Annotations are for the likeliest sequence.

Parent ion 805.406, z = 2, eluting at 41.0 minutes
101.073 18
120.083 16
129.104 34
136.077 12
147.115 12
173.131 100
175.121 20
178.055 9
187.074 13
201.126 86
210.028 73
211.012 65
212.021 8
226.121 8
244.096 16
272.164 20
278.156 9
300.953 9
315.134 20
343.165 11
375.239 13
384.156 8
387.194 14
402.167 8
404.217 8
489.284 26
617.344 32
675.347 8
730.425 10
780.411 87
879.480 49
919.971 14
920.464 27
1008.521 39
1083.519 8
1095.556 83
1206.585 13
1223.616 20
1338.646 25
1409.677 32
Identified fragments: 175.121 (y1 +R), 375.239 (y3 +SL), 489.284 (y4 +N), 617.344 (y5 +Q), 780.411 (y6 +Y), 879.480 (y7 +V), 1008.521 (y8 +E), 1095.556 (y9 +S), 1223.616 (y10 +Q), 1338.646 (y11 +D), 1409.677 (y12 +A), 201.126 (b2 +SI), 272.164 (b3 +A), 387.194 (b4 +D), 1206.585 (y10-NH3), 173.131 (a2), 187.074 (internal AD), 244.096 (internal DQ), 315.134 (internal ADQ), 402.167 (internal ADQS), 101.073 (imm(Q)), 136.077 (imm(Y))
Assignment: SIADQSEVYQNSLR
Estimated confidence: very high
Alternatives: -
PTMs: none; Chemical formula: C67H108N20O26; Calculated mass: 1608.7744 Da; Matched intensity: 69%; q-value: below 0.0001; Measured neutral mass: 1608.797 Da; Residues the ladder does not order: S1-I2, S12-L13

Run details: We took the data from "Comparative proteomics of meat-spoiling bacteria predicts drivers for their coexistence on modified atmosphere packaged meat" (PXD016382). The sample: material: bacterial cells; medium: meat simulation medium; time: exponential growth phase. Proteolytic enzyme: trypsin. Mass spectrometer Q Exactive HF-X, fragmentation HCD.